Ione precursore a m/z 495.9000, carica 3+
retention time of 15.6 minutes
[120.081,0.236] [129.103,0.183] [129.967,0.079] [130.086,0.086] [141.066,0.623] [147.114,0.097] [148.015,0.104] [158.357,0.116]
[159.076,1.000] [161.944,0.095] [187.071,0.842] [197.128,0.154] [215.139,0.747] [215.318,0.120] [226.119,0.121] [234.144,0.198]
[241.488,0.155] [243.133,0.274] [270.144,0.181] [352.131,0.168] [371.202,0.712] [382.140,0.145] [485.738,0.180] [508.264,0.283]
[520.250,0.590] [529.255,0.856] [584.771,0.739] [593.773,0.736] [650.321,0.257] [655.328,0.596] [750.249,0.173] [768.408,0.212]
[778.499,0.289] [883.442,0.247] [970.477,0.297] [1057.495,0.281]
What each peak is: 147.114 = y(1); 234.144 = y(2); 371.202 = y(3); 508.264 = y(4); 655.328 = y(5); 768.408 = y(6); 883.442 = y(7); 970.477 = y(8); 485.738 = y(8)++; 1057.495 = y(9); 529.255 = y(9)++; 593.773 = y(10)++; 650.321 = y(11)++; 187.071 = b(2); 129.103 = y(1)-H2O; 130.086 = y(1)-NH3; 520.250 = y(9)-H2O++; 584.771 = y(10)-H2O++; 159.076 = a(2); 215.139 = internal EL-CO; 243.133 = internal EL; 120.081 = F immonium
Top hit: GELQ[Deamidated]SSDLFHHSK
Reliability: strong, 90%
Mods: deamidation on Q4
Monoisotopic mass: 1484.6896 Da
Precursor error: -7.7 ppm
Share of listed intensity explained: 79%
Protein: Procollagen-lysine,2-oxoglutarate 5-dioxygenase 1 (PLOD1, Q02809)
Protein positions: 464-476
Organism: Homo sapiens
Precursor neutral mass: 1484.678 Da
Order not shown by the fragments: G1-E2

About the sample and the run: Sample origin: Homo sapiens. Experimental condition: run type: fraction series; strain: HEK293; material: cells; fraction: 17. Protease for the digest: trypsin. Fragmentation: HCD.